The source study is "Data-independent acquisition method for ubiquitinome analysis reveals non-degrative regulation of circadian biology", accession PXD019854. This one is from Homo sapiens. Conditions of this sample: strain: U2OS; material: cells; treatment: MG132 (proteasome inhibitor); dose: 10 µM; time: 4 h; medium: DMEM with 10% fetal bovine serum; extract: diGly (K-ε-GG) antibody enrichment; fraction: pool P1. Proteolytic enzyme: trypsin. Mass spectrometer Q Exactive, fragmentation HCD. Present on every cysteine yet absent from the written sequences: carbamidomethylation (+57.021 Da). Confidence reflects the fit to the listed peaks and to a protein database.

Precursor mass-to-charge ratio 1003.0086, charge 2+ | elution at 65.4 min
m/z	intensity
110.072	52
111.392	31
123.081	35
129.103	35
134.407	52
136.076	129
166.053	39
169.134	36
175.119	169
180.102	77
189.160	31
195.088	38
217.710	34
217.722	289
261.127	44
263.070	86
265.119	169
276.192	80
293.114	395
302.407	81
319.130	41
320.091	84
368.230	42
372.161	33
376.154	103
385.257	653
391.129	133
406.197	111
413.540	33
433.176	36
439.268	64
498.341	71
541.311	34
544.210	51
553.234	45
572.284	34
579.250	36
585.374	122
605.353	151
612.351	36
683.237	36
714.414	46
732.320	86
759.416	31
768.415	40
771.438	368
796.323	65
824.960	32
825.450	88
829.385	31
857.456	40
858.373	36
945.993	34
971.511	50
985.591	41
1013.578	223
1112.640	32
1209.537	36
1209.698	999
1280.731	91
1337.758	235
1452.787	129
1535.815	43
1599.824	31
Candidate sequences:
  YEIM(+15.99)DGAPVK(+114.04)GESIPIR (0.99)
PTMs: oxidation on M4 and a diglycine remnant of ubiquitin on K10
Molecular formula: C87H141N23O29S
Calculated monoisotopic mass: 2003.9986 Da
Explained intensity: 74%
From protein: Vacuolar protein sorting-associated protein 26A (VPS26A, O75436)
Location: 233-249
Species: Homo sapiens
Neutral mass: 2004.003 Da
Peak labels: 175.119: y(1) +R, 385.257: y(3) +PI, 498.341: y(4) +I, 585.374: y(5) +S, 714.414: y(6) +E, 771.438: y(7) +G, 1013.578: y(8) +K(+114.04), 1112.640: y(9) +V, 1209.698: y(10) +P, 605.353: y(10) 2+, 1280.731: y(11) +A, 1337.758: y(12) +G, 1452.787: y(13) +D, 1599.824: y(14) +M(+15.99), 293.114: b(2) +YE, 406.197: b(3) +I, 553.234: b(4) +M(+15.99), 796.323: b(7) +DGA, 368.230: y(3)-NH3, 1535.815: y(14)-CH4SO, 732.320: b(7)-CH4SO, 265.119: a(2), 261.127: IM(+15.99) internal, 263.070: M(+15.99)D internal, 320.091: M(+15.99)DG internal, 376.154: IM(+15.99)D internal, 391.129: M(+15.99)DGA internal, 433.176: IM(+15.99)DG internal, 439.268: PVK(+114.04) internal, 136.076: Imm-Y